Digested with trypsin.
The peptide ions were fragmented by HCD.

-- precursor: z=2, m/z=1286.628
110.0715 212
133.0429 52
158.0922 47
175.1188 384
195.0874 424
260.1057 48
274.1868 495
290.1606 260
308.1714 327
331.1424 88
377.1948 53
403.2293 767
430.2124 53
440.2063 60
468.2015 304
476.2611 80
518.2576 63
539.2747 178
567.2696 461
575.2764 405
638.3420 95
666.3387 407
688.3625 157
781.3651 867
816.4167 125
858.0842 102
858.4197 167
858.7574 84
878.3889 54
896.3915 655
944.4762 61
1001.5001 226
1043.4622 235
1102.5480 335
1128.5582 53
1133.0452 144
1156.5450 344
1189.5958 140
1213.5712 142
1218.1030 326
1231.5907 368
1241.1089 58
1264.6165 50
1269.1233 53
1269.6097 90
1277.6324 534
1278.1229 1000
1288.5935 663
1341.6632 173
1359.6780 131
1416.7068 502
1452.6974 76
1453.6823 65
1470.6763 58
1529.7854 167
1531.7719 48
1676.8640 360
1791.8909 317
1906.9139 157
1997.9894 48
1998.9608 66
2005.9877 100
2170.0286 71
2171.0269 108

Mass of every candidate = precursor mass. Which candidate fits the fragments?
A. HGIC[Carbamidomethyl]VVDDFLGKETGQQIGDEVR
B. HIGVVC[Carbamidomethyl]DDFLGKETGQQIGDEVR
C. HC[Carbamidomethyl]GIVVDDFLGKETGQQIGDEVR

Candidate A.

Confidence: near certain
Peak labels: y1 = 175.1188 | y2 = 274.1868 | y3 = 403.2293 | y4 = 518.2576 | y5 = 575.2764 | y6 = 688.3625 | y7 = 816.4167 | y8 = 944.4762 | y9 = 1001.5001 | y10 = 1102.5480 | y11 = 1231.5907 | y12 = 1359.6780 | y13 = 1416.7068 | y14 = 1529.7854 | y15 = 1676.8640 | y16 = 1791.8909 | y17 = 1906.9139 | y18 = 2005.9877 | y20 2+ = 1133.0452 | y21 2+ = 1189.5958 | y22 2+ = 1218.1030 | b2 = 195.0874 | b3 = 308.1714 | b4 = 468.2015 | b5 = 567.2696 | b6 = 666.3387 | b7 = 781.3651 | b8 = 896.3915 | b9 = 1043.4622 | b10 = 1156.5450 | b11 = 1213.5712 | b12 = 1341.6632 | b18 = 1997.9894 | b20 = 2170.0286 | y1-NH3 = 158.0922 | b3-H2O = 290.1606 | b8-H2O = 878.3889 | b13-H2O = 1452.6974 | b13-NH3 = 1453.6823 | a4 = 440.2063 | a5 = 539.2747 | a6 = 638.3420 | precursor-H2O 2+ = 1277.6324 | precursor-NH3 2+ = 1278.1229 | C[Carbamidomethyl]V internal = 260.1057 | GIC[Carbamidomethyl] internal = 331.1424 | GIC[Carbamidomethyl]V internal = 430.2124 | imm(H) = 110.0715 | imm(C(cam)) = 133.0429 | b20 M+1 = 2171.0269